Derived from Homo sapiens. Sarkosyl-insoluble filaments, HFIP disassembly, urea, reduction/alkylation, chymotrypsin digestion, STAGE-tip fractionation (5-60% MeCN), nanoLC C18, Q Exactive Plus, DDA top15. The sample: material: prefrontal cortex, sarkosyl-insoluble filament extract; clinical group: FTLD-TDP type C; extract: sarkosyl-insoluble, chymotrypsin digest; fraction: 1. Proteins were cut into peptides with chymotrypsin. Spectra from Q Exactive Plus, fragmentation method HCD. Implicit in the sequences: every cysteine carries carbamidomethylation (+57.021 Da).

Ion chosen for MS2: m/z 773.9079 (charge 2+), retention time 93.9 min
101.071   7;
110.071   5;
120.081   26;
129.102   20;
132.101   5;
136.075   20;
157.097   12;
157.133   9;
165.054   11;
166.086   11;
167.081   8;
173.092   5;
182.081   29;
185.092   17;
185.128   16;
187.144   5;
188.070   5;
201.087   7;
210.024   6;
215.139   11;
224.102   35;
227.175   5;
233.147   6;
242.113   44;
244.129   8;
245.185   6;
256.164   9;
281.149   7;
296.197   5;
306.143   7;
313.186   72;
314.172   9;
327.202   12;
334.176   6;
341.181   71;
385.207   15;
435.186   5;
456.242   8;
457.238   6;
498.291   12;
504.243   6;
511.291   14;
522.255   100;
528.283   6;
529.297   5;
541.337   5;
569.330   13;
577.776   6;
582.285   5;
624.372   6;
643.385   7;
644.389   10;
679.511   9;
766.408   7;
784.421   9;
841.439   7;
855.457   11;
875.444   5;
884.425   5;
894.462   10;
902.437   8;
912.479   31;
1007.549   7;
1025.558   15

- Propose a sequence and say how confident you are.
  ALAELASQAGIPSGVY
ID confidence: almost certain, 99%

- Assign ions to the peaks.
  522.26 -> y5; 341.18 -> int. PSGV; 242.11 -> int. PSG; 224.10 -> int. PSG-H2O; 912.48 -> b10; 182.08 -> y1; 136.08 -> immonium Y; 185.13 -> b2; 1025.56 -> b11; 385.21 -> b4; 569.33 -> b6; 498.29 -> b5; 855.46 -> b9; 894.46 -> b10-H2O; 314.17 -> int. LAE; 784.42 -> b8; 157.13 -> a2; 256.16 -> b3; 244.13 -> int. SGV; 1007.55 -> b11-H2O; 766.41 -> b8-H2O; 101.07 -> immonium Q; 281.15 -> y2; 504.24 -> y5-H2O; 541.34 -> a6

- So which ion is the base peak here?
  The ion observed at m/z 522.255 is y5. It represents the last 5 residues (PSGVY), charge 1+.

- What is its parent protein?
  Succinate-semialdehyde dehydrogenase, mitochondrial (ALDH5A1, P51649), residues 239 to 254.

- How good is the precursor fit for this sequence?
  Error in ppm: -1.7 (calculated m/z 773.9092).

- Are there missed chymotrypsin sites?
  The peptide has 2, after L2 and L5.